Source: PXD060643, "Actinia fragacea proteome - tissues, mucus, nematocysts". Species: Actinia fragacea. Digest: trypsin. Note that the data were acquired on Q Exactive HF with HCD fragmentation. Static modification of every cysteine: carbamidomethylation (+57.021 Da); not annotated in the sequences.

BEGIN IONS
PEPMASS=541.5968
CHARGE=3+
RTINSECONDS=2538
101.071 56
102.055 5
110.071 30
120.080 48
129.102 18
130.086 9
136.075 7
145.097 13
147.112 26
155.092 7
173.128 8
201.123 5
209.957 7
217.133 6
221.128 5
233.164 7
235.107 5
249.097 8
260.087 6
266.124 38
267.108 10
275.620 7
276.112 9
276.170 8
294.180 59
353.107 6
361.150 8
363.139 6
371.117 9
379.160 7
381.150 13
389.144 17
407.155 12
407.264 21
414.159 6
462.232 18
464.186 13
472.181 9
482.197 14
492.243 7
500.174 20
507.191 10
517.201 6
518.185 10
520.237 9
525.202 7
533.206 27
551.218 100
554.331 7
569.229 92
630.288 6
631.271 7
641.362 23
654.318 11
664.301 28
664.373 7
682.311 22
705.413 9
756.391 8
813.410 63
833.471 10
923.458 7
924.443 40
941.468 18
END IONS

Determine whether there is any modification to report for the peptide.
None.

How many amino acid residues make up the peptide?
Length: 14 residues.

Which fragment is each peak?
y1 +K 147.112
y2 +F 294.180
y3 +I 407.264
y4 +F 554.331
y5 +S 641.362
y6 +D 756.391
y7 +G 813.410
y8 +Q 941.468
b2 +HQ 266.124
b3 +D 381.150
b4 +T 482.197
b5 +S 569.229
b6 +I 682.311
y1-H2O 129.102
y1-NH3 130.086
y2-H2O 276.170
y8-H2O 923.458
y8-NH3 924.443
y8-H2O 2+ 462.232
b2-NH3 249.097
b3-H2O 363.139
b4-H2O 464.186
b5-H2O 551.218
b5-H2O 2+ 276.112
b6-H2O 664.301
a6 654.318
int. SI-CO 173.128
int. SI 201.123
int. SF 235.107
int. GDS 260.087
int. GDSF 407.155
immonium Q 101.071
immonium H 110.071
immonium F 120.080

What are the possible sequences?
HQDTSIQGDSFIFK (confidence 99%)

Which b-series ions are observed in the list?
b2, b3, b4, b5 and b6.

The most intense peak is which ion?
The peak at m/z 551.218 is assigned to b5-H2O, which represents the first 5 residues (HQDTS), charge 1+ after loss of water.